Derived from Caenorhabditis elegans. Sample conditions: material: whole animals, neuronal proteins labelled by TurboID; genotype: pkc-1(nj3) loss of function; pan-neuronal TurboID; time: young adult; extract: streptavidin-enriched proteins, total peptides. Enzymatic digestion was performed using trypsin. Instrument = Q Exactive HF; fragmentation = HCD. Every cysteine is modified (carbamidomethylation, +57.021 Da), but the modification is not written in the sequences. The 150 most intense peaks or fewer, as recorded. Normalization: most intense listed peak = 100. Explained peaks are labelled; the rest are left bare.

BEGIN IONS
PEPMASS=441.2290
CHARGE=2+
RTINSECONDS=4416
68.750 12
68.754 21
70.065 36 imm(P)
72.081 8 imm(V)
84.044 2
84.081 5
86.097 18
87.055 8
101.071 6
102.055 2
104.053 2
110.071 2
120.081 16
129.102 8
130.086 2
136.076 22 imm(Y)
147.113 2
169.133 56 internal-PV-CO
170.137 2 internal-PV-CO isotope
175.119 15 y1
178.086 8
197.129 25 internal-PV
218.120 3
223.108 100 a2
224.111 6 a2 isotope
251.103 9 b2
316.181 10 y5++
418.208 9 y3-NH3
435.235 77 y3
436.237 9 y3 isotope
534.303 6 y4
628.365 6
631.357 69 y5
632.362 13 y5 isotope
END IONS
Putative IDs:
* SYPVPYR [0.99]
PTMs: none; Calculated mass: 880.4443 Da; Bonds covered: 4 of 6; Protein match: 32 kDa beta-galactoside-binding lectin (lec-1, P36573); Protein positions: 8-14; Taxon: Caenorhabditis elegans; Observed mass: 880.443 Da; Order not shown by the fragments: S1-Y2, P5-Y6